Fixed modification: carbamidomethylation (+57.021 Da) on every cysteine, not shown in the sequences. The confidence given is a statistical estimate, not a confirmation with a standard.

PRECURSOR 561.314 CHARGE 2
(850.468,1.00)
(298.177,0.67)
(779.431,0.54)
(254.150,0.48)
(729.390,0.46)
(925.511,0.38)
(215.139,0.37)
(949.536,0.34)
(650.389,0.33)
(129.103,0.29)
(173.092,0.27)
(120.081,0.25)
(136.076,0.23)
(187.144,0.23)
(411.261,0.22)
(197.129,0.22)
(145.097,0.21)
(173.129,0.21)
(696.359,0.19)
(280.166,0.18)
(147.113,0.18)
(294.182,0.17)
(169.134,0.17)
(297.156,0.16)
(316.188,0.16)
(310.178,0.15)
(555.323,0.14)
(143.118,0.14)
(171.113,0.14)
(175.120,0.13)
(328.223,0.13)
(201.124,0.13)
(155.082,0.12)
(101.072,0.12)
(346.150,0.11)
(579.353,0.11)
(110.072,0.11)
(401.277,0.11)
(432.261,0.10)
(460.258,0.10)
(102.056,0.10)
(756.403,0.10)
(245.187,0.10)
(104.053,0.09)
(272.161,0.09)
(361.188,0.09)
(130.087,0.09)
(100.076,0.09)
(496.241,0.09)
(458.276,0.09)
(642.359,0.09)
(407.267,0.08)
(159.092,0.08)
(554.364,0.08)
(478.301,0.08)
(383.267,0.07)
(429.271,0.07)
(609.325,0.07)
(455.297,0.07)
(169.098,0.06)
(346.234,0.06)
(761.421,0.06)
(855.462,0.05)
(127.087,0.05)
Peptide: ATVAEATALFK [99%]
Mods: none; Formula: C51H84N12O16; Theoretical neutral mass: 1120.6128 Da; Share of listed intensity explained: 41%; Cleavages seen: 9 of 10; Protein's organism: Trypanosoma brucei; Observed mass: 1120.613 Da
Assignments:
ion	m/z
y1 +K	147.11
y2 +F	294.18
y3 +L	407.27
y4 +A	478.30
y5 +T	579.35
y6 +A	650.39
y7 +E	779.43
y8 +A	850.47
y9 +V	949.54
b2 +AT	173.09
b3 +V	272.16
y1-H2O	129.10
y1-NH3	130.09
y7-H2O	761.42
b2-H2O	155.08
b3-H2O	254.15
a2	145.10
Imm-E	102.06
Imm-F	120.08

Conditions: The sample was taken from Trypanosoma brucei. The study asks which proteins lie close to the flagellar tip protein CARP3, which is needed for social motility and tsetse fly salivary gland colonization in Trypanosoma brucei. Protein digestion was performed with trypsin. Acquisition was done on Q Exactive. Fragment peaks have been charge-reduced to 1+ wherever their charge could be determined.